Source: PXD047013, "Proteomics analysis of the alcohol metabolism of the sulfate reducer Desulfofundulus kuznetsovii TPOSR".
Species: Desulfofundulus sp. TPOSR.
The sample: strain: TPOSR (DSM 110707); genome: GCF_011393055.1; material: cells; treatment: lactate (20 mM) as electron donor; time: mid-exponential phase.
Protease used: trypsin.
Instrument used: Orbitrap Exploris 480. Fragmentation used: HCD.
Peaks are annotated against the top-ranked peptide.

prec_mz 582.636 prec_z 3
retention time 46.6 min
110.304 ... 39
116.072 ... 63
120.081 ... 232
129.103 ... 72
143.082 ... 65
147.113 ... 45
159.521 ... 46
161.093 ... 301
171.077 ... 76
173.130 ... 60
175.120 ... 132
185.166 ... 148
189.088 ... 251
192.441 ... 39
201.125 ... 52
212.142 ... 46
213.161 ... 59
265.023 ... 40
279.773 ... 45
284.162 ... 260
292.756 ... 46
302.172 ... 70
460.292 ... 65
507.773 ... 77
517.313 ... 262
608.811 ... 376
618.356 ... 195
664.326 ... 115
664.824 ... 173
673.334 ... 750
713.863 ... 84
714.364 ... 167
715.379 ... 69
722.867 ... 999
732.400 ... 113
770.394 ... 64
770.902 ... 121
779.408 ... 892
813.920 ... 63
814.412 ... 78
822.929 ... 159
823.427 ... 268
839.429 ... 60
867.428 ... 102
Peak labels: no ion series assigned
Proposed sequence: unassigned
Observed mass: 1744.886 Da